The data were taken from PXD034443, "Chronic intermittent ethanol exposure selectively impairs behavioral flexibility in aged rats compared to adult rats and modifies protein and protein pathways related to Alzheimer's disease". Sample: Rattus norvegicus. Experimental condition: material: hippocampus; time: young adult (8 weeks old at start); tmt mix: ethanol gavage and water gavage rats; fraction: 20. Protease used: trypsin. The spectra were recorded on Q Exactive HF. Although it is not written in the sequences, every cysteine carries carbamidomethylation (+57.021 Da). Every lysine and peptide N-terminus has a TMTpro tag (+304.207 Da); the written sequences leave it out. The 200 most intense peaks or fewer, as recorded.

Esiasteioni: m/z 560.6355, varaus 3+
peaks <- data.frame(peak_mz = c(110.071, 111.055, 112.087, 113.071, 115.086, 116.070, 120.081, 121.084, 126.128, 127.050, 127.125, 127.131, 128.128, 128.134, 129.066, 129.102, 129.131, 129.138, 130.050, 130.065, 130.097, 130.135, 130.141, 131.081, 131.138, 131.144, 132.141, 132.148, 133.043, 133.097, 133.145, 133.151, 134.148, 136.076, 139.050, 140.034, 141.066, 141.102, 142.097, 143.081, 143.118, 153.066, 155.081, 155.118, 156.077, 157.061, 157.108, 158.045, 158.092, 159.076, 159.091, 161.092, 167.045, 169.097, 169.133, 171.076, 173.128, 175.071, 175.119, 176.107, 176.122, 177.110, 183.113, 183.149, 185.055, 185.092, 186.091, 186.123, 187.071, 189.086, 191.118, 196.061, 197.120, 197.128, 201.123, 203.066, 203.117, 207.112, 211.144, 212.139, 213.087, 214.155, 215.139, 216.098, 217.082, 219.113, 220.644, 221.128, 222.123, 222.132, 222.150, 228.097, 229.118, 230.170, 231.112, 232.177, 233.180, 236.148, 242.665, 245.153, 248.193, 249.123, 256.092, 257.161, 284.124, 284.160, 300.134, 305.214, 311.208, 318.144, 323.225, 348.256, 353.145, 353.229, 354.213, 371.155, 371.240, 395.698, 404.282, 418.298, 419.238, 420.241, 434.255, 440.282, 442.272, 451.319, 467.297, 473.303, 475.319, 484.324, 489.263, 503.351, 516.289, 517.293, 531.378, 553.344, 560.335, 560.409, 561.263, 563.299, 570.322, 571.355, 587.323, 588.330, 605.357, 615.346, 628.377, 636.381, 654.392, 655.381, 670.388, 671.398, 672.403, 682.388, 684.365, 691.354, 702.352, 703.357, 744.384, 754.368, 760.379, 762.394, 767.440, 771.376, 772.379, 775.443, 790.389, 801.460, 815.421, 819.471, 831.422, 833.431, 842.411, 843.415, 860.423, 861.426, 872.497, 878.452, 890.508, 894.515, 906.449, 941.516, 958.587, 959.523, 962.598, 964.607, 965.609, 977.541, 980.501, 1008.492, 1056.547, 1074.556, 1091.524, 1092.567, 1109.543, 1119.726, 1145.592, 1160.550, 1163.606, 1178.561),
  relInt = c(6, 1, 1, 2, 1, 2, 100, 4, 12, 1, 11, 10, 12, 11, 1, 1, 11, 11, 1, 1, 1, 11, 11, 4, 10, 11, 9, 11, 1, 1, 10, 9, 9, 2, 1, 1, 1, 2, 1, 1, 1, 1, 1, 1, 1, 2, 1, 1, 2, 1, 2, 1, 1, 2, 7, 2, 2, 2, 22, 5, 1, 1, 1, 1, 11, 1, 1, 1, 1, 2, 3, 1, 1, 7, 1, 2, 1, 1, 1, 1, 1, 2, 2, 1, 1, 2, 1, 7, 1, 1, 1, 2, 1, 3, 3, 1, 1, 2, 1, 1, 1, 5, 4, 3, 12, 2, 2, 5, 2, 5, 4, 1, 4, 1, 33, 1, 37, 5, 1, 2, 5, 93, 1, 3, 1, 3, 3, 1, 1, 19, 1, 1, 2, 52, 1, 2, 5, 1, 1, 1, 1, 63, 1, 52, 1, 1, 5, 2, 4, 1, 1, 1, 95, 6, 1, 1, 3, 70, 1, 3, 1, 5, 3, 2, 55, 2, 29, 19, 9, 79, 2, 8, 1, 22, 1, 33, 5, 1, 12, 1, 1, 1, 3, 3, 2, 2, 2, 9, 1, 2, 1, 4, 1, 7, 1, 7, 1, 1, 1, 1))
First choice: DPADSAFTSLPVR
Assignment confidence: secure, 99%
Mods: only the fixed ones
Calculated monoisotopic mass: 1678.8851 Da
Precursor mass error: -0.2 ppm
Bond coverage: 11 of 12
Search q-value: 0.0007
Protein: Embigin (Emb, O88775)
Observed mass: 1678.885 Da
Residues the ladder does not order: P11-V12
Labelled peaks:
imm R-NH3	112.087
imm F	120.081
imm F M+1	121.084
tag reporter	126.128
tag reporter	127.125
tag reporter	127.131
tag reporter	128.128
tag reporter	128.134
tag reporter	129.131
tag reporter	129.138
tag reporter	130.135
tag reporter	130.141
internal SA-CO	131.081
tag reporter	131.138
tag reporter	131.144
tag reporter	132.141
tag reporter	132.148
tag reporter	133.145
tag reporter	133.151
tag reporter	134.148
internal SA-H2O	141.066
internal PA-CO	141.102
y1-H2O	157.108
y1-NH3	158.092
internal SA	159.076
internal TS-CO	161.092
internal PA	169.097
internal PV-CO	169.133
internal TS-H2O	171.076
internal SL-CO	173.128
internal DS-CO	175.071
y1	175.119
y1 M+1	176.122
internal SL-H2O	183.113
internal LP-CO	183.149
internal DS-H2O	185.055
y3(2+)	186.123
internal AD	187.071
internal TS	189.086
internal AF-CO	191.118
internal PV	197.128
internal SL	201.123
internal DS	203.066
internal LP	211.144
internal AF	219.113
internal FT-CO	221.128
internal FT-CO M+1	222.132
internal FT-H2O	231.112
y4(2+)	242.665
internal FT	249.123
y2-NH3	257.161
internal PAD	284.124
cleaved tag	305.214
y3-H2O	353.229
y3-NH3	354.213
internal PADS	371.155
y3	371.240
b1	420.241
y4-NH3	467.297
y4	484.324
b2	517.293
y5-H2O	553.344
b3-H2O	570.322
y5	571.355
b3	588.330
y6-H2O	654.392
y6-NH3	655.381
y6	672.403
b4	703.357
a5	762.394
b5-H2O	772.379
b5	790.389
y7-H2O	801.460
y7	819.471
a6	833.431
b6-H2O	843.415
b6	861.426
y8-H2O	872.497
y8	890.508
y9-H2O	959.523
y9	977.541
a7	980.501
b7	1008.492
y10-H2O	1074.556
b8-H2O	1091.524
y10	1092.567
b8	1109.543
y11-H2O	1145.592
y11	1163.606
b9-H2O	1178.561